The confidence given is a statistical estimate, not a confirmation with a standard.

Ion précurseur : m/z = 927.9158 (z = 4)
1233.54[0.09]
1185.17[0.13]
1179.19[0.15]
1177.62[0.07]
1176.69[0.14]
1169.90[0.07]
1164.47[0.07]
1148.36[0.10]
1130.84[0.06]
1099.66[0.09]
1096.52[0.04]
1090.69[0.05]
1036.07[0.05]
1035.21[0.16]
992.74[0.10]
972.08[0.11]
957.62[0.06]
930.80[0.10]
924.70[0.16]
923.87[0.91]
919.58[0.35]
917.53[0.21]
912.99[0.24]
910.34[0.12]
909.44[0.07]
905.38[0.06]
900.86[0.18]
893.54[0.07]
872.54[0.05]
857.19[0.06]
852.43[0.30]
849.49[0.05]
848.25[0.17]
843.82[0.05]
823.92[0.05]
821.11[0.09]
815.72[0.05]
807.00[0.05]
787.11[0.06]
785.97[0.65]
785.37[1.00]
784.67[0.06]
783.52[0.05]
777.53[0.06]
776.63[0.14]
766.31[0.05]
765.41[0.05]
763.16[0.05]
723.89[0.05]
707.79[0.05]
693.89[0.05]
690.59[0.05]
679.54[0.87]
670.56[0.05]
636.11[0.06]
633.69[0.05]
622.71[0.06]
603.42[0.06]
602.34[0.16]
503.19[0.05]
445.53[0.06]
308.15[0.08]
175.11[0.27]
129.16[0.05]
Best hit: (+27.99)-C(+57.02)DNC(+57.02)RRPGAELGPEGSTGHSYNQYSQRYHQR
Assignment confidence: about even, 60%
Measured neutral mass: 3707.634 Da
What each peak is:
b11++: 679.54
y1: 175.11
y17++: 1035.21
b30+++: 1179.19
y20++: 1176.69
b18++: 972.08
y19++: 1148.36
y26+++: 992.74
y18++: 1099.66
b14++: 821.11
y21++: 1233.54
b10++: 622.71
b12++: 707.79

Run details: Biological source: Sus scrofa domesticus. Conditions of this sample: strain: Duroc; material: seminal plasma extracellular vesicles; method: nano-LC C18, Orbitrap Fusion Lumos, positive mode, data-dependent acquisition. Protease: trypsin. MS2 fragmentation method: HCD. Fragment tolerance: 0.5 m/z.